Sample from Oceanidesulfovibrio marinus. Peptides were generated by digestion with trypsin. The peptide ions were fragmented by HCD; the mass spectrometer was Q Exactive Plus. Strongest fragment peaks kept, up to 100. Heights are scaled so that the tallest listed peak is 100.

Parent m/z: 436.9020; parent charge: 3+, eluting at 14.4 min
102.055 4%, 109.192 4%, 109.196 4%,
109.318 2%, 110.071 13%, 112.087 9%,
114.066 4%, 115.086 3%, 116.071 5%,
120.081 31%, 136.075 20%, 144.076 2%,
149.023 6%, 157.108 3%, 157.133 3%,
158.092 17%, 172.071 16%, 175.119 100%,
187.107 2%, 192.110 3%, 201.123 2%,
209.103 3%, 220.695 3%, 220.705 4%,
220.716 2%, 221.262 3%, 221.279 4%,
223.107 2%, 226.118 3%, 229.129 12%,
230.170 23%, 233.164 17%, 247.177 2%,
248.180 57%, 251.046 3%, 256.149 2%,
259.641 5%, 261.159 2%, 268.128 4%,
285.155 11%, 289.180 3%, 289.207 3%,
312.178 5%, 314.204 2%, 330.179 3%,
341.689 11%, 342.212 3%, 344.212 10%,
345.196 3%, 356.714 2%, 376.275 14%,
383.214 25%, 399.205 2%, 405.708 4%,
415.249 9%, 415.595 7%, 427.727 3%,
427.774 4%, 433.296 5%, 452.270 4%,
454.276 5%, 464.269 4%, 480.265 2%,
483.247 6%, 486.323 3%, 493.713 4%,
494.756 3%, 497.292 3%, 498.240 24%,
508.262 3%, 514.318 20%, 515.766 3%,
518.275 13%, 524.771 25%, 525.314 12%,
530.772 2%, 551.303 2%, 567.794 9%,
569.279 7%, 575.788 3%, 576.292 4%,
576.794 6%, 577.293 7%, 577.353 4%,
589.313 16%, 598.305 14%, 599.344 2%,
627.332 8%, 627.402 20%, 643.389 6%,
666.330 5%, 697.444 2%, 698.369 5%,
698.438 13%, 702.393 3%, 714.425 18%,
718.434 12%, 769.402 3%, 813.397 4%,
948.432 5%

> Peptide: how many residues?
Residue count: 9.

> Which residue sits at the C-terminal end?
Arginine (R)

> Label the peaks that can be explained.
110.071 imm H; 112.087 imm R-NH3; 120.081 imm F; 136.075 imm Y; 157.108 y1-H2O; 158.092 y1-NH3; 175.119 y1; 192.110 y3++; 230.170 whole tag; 312.178 y2; 383.214 y3; 498.240 y4; 567.794 b8++; 569.279 y5; 577.353 b3; 948.432 y8-H2O

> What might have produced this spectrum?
{"[+229.1629]-LFSYADAHR": "99%"}

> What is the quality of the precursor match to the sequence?
The calculated m/z equals 436.9015; accordingly, the error equals +1.3 ppm.

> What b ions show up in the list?
b3 and b8.